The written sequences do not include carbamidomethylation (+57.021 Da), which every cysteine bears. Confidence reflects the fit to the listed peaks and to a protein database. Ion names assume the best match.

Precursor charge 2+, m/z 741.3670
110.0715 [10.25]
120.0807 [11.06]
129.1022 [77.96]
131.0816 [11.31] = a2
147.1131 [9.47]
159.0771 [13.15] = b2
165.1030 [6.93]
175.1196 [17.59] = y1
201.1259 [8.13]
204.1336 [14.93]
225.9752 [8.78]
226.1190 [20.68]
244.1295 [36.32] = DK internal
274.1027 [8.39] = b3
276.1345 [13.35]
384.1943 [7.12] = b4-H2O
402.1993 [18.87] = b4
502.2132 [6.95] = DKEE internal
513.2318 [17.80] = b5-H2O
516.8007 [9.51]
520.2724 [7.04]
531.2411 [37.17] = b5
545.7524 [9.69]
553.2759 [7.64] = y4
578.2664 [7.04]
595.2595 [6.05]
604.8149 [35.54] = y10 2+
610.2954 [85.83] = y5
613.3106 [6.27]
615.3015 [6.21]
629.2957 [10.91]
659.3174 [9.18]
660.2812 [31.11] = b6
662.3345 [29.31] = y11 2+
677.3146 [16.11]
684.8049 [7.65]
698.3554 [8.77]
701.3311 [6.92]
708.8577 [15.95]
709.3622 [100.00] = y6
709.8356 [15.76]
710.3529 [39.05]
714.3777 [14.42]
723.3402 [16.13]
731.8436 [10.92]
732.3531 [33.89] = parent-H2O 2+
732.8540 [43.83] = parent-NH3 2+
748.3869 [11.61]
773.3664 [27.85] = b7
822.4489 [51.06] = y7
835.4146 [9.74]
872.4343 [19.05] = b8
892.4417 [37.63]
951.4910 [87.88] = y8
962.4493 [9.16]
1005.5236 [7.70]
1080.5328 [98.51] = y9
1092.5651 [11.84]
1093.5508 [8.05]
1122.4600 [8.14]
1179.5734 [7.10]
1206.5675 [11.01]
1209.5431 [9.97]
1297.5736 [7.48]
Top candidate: SADKEEIVGTNYR
Reliability: 99%
Modified residues: none
Chemical formula: C62H100N18O24
Calculated monoisotopic mass: 1480.7158 Da
Mass error: +2.5 ppm
Observed mass: 1480.719 Da

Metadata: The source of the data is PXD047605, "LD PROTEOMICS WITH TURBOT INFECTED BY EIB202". Sample origin: Scophthalmus maximus. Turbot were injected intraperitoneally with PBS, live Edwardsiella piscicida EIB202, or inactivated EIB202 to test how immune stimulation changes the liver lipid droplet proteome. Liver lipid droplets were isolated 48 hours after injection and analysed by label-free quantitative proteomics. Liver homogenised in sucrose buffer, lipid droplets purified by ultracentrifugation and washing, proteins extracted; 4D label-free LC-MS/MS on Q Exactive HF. Sample details: material: liver lipid droplets; time: 48 hours post-injection; treatment: PBS injection (control). The proteins were cleaved with trypsin. The instrument was Q Exactive HF, and the fragmentation method was HCD.